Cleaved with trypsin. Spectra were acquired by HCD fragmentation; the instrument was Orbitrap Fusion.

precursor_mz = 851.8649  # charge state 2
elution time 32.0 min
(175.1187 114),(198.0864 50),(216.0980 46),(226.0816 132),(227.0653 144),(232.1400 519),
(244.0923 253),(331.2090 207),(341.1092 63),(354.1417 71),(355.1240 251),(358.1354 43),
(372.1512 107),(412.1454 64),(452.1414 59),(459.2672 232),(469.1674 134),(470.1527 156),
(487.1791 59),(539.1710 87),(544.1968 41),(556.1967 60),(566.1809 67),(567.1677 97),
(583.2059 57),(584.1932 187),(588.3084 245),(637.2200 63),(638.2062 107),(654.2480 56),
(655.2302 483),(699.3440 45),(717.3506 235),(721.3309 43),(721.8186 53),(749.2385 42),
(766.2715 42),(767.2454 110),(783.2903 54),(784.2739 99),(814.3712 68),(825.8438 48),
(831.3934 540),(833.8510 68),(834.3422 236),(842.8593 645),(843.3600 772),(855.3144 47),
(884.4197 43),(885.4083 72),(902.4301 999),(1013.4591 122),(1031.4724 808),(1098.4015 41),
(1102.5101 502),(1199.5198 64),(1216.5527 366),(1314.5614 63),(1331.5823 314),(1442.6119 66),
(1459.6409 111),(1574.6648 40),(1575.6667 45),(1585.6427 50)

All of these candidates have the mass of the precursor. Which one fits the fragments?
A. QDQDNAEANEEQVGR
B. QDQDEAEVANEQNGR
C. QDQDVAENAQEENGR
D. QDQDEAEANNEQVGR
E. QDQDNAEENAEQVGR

QDQDNAEANEEQVGR, listed as A.

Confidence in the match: confident, 99%
Fragment matches: 175.1187 is y1 +R; 232.1400 is y2 +G; 331.2090 is y3 +V; 459.2672 is y4 +Q; 588.3084 is y5 +E; 717.3506 is y6 +E; 831.3934 is y7 +N; 902.4301 is y8 +A; 1031.4724 is y9 +E; 1102.5101 is y10 +A; 1216.5527 is y11 +N; 1331.5823 is y12 +D; 1459.6409 is y13 +Q; 1574.6648 is y14 +D; 244.0923 is b2 +QD; 372.1512 is b3 +Q; 487.1791 is b4 +D; 699.3440 is y6-H2O; 814.3712 is y7-NH3; 884.4197 is y8-H2O; 885.4083 is y8-NH3; 1013.4591 is y9-H2O; 1199.5198 is y11-NH3; 1314.5614 is y12-NH3; 1442.6119 is y13-NH3; 226.0816 is b2-H2O; 227.0653 is b2-NH3; 354.1417 is b3-H2O; 355.1240 is b3-NH3; 469.1674 is b4-H2O; 470.1527 is b4-NH3; 583.2059 is b5-H2O; 584.1932 is b5-NH3; 654.2480 is b6-H2O; 655.2302 is b6-NH3; 783.2903 is b7-H2O; 784.2739 is b7-NH3; 855.3144 is b8-NH3; 1098.4015 is b10-NH3; 216.0980 is a2; 842.8593 is precursor-H2O^2+; 843.3600 is precursor-NH3^2+; 358.1354 is internal QDN; 1575.6667 is y14 M+1